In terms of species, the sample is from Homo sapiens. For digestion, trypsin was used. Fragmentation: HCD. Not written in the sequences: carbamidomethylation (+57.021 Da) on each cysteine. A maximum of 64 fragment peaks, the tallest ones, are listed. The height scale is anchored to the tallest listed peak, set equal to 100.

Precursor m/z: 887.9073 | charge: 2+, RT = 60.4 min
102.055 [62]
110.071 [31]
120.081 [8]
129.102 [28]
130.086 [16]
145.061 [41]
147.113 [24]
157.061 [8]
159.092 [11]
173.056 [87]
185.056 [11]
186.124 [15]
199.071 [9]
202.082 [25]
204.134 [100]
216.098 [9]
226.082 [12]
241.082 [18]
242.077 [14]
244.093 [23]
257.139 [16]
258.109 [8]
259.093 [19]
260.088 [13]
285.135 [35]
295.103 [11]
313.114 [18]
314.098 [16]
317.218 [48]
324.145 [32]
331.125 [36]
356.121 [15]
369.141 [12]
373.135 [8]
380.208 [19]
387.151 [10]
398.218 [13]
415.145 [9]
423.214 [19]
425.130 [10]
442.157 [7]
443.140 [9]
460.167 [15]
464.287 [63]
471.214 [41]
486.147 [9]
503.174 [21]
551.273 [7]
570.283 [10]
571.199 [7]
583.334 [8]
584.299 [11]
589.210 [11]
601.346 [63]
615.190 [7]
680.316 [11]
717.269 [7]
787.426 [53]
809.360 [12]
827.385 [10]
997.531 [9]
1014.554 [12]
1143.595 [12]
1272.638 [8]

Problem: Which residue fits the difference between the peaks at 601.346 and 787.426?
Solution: For a gap of 186.080, the match is tryptophan (W), with residue mass 186.079.

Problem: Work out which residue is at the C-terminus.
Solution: It is lysine (K).

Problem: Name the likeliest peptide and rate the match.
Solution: [Carbamyl]-ESNEEEQVWHFLGK (firm)

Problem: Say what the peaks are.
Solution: 147.113 is y1 +K, 204.134 is y2 +G, 317.218 is y3 +L, 464.287 is y4 +F, 601.346 is y5 +H, 787.426 is y6 +W, 1014.554 is y8 +QV, 1143.595 is y9 +E, 1272.638 is y10 +E, 173.056 is b1 +[Carbamyl]-E, 260.088 is b2 +S, 503.174 is b4 +NE, 129.102 is y1-H2O, 130.086 is y1-NH3, 186.124 is y2-H2O, 997.531 is y8-NH3, 242.077 is b2-H2O, 356.121 is b3-H2O, 486.147 is b4-NH3, 615.190 is b5-NH3, 145.061 is a1, 202.082 is int SN, 216.098 is int NE-CO, 226.082 is int NE-H2O, 241.082 is int EE-H2O, 244.093 is int NE, 257.139 is int HF-CO, 258.109 is int EQ, 259.093 is int EE, 285.135 is int HF, 313.114 is int SNE-H2O, 324.145 is int WH, 331.125 is int SNE, 369.141 is int EEQ-H2O, 373.135 is int NEE, 387.151 is int EEQ, 398.218 is int HFL, 423.214 is int VWH, 460.167 is int SNEE, 471.214 is int WHF, 551.273 is int QVWH, 570.283 is int VWHF, 584.299 is int WHFL, 102.055 is E immonium, 110.071 is H immonium, 120.081 is F immonium, 159.092 is W immonium

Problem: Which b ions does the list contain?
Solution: b1, b2 and b4.

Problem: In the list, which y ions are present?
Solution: y1, y2, y3, y4, y5, y6, y8, y9 and y10.